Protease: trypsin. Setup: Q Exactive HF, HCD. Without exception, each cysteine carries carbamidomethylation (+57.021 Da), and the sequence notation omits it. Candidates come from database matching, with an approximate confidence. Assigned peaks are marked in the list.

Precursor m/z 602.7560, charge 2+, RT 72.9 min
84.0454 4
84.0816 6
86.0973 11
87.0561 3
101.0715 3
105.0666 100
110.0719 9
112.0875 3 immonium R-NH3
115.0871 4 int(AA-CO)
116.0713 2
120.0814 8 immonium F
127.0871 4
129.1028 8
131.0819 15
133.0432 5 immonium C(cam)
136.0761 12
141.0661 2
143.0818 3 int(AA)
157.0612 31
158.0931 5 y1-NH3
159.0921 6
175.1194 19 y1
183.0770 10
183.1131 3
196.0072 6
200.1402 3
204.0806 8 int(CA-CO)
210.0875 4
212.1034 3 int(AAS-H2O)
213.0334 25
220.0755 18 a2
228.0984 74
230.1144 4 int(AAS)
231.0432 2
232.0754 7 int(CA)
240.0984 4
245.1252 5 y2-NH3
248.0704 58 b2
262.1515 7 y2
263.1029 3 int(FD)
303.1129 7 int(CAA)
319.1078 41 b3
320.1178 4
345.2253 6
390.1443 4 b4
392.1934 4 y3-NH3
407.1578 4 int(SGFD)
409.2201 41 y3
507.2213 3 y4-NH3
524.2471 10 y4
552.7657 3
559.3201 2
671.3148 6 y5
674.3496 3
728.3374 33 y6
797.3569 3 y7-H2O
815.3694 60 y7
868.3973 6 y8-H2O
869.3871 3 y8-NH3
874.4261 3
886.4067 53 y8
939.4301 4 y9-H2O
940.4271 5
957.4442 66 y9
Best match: SCAASGFDFSR
Reliability: firm, 99%
Monoisotopic mass: 1203.4979 Da | Precursor mass error: -0.4 ppm | Share of listed intensity explained: 57% | Cleavages seen: 9 of 10 | Precursor neutral mass: 1203.497 Da | Stretches of unproven order: S1-C2